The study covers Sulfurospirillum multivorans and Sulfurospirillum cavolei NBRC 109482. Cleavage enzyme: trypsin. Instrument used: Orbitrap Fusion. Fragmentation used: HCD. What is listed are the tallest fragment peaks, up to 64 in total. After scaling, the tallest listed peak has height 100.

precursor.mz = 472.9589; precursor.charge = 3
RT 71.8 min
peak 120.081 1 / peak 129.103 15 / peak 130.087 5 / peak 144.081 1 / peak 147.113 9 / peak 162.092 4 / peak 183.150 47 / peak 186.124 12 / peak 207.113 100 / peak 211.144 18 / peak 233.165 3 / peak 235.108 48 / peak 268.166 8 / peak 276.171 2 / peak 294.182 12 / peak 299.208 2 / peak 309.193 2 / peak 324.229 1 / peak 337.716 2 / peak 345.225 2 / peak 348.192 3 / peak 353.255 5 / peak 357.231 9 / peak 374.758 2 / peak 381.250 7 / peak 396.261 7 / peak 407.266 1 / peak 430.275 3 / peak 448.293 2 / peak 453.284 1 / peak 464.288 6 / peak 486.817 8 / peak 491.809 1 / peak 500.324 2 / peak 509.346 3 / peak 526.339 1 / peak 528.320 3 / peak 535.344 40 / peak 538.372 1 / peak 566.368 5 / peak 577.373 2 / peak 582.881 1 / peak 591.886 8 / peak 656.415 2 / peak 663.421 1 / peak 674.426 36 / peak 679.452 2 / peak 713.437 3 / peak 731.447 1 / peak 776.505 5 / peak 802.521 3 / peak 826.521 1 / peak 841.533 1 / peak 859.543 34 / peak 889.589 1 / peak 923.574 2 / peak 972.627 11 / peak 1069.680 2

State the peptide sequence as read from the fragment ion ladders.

The precursor is at m/z 472.9589, its charge is 3+, and its neutral mass is 1415.855 Da.

y-ion series, C-terminus onward, starting at 19.018 (water plus a proton):
y1 147.113: +128.095 = K
y2 294.182: +147.069 = F
y3 407.266: +113.084 = L/I
y4 464.288: +57.022 = G
y5 577.373: +113.085 = L/I
y6 674.426: +97.053 = P
y7 802.521: +128.095 = K
y8 859.543: +57.022 = G
y9 972.627: +113.084 = L/I
y10 1069.680: +97.053 = P
Delta (MH+ - last y): 347.18 = a stretch that the mass alone does not identify

b ladder as read from the N-terminus, with a proton (1.007) as the base:
b2 235.108: +234.101 = a gap consistent with A + Y, or F + S, or H + P
b3 348.192: +113.084 = L/I

Sequence with mass gaps: [234.101]LPLGKPLGLFK. Mass does not tell L from I, so L stands for either.

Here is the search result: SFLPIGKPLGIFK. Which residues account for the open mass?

234.101 Da is SF, whose residues add up to 234.100.
Peptide mass: 1415.854 Da (calculated).

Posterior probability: 0.99
Fragment matches: 147.113 = y1; 294.182 = y2; 407.266 = y3; 464.288 = y4; 577.373 = y5; 674.426 = y6; 337.716 = y6^2; 802.521 = y7; 859.543 = y8; 430.275 = y8^2; 972.627 = y9; 486.817 = y9^2; 1069.680 = y10; 535.344 = y10^2; 357.231 = y10^3; 591.886 = y11^2; 235.108 = b2; 348.192 = b3; 129.103 = y1-H2O; 130.087 = y1-NH3; 276.171 = y2-H2O; 207.113 = a2; 183.150 = internal-LP-CO; 186.124 = internal-GK; 211.144 = internal-LP; 268.166 = internal-PIG; 299.208 = internal-IGK; 324.229 = internal-LPI; 381.250 = internal-LPIG; 396.261 = internal-PIGK; 528.320 = internal-PLGIF; 120.081 = immonium F